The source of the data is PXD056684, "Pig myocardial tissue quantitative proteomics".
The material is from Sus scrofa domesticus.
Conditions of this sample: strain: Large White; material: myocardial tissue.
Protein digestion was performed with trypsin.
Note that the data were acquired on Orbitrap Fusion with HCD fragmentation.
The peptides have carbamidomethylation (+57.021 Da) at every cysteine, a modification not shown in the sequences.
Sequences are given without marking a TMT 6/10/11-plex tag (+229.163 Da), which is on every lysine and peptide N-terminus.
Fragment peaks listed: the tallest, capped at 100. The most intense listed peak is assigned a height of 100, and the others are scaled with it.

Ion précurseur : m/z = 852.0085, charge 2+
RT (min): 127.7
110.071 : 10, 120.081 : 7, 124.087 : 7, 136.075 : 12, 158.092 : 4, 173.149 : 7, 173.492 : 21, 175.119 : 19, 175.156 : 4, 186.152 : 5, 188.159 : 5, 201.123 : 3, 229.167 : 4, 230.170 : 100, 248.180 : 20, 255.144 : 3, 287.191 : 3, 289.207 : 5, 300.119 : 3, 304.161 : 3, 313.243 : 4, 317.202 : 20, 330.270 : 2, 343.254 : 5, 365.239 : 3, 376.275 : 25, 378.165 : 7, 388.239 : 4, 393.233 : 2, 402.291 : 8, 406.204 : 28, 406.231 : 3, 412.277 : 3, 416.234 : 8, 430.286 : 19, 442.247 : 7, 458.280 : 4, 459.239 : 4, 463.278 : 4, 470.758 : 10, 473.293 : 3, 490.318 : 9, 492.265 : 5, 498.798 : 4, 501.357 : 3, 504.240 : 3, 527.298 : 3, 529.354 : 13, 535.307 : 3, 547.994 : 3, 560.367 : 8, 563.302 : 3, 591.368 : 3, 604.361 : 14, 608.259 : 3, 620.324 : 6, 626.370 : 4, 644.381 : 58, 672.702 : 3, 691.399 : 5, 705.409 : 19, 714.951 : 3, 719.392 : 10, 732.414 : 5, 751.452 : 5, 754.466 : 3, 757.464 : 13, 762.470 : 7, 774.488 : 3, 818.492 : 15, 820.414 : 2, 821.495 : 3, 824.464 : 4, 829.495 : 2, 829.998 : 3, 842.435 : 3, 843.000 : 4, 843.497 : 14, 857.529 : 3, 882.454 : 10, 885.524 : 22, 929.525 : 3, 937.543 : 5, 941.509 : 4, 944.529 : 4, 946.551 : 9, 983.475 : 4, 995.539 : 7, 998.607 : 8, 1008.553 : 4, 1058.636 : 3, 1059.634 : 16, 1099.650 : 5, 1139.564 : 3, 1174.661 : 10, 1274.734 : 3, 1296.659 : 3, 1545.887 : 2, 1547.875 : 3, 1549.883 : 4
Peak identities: 376.275 y1+ +K, 490.318 y2+ +N, 604.361 y3+ +N, 705.409 y4+ +T, 818.492 y5+ +L, 946.551 y6+ +Q, 1059.634 y7+ +L, 1174.661 y8+ +D, 317.202 b1+ +S, 430.286 b2+ +L, 529.354 b3+ +V, 644.381 b4+ +D, 757.464 b5+ +L, 885.524 b6+ +Q, 998.607 b7+ +L, 1099.650 b8+ +T, 473.293 y2-NH3+, 929.525 y6-NH3+, 412.277 b2-H2O+, 626.370 b4-H2O+, 289.207 a1+, 402.291 a2+, 501.357 a3+, 857.529 a6+, 843.000 prec-H2O++, 843.497 prec-NH3++, 230.170 tag ion
ID: SLVDLQLTNNK
Conf.: 0.99
Modifications: only the fixed ones
Theoretical neutral mass: 1702.0031 Da
Precursor error: -0.4 ppm
Share of listed intensity explained: 52%
Observed mass: 1702.002 Da
Order not shown by the fragments: none